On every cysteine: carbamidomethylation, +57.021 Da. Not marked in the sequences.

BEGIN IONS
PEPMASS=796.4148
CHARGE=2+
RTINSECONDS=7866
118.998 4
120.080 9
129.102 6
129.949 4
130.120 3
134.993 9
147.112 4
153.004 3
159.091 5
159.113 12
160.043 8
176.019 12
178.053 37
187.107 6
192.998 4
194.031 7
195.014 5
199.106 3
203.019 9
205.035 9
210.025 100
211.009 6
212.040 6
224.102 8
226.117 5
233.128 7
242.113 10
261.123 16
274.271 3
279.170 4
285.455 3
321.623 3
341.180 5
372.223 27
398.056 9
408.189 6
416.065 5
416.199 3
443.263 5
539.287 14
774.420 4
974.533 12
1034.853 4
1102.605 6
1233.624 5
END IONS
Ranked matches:
#1 ATSVMQSLMSLAPQK - 0.99
Intensity explained: 19%
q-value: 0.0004
Measured neutral mass: 1590.815 Da
Stretches of unproven order: A1-V4, S7-L8, M9-L11, P13-Q14
Assignments: y1-H2O at 129.102, y1 at 147.112, b3-H2O at 242.113, b4-H2O at 341.180, y3 at 372.223, y4 at 443.263, y7 at 774.420, y9 at 974.533, y10 at 1102.605, y11 at 1233.624

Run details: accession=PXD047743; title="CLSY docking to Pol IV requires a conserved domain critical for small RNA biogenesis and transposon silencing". Sample origin: Arabidopsis thaliana. Recorded for this sample: material: flowers, immunoprecipitated. The protease used was trypsin. MS instrument: Q Exactive.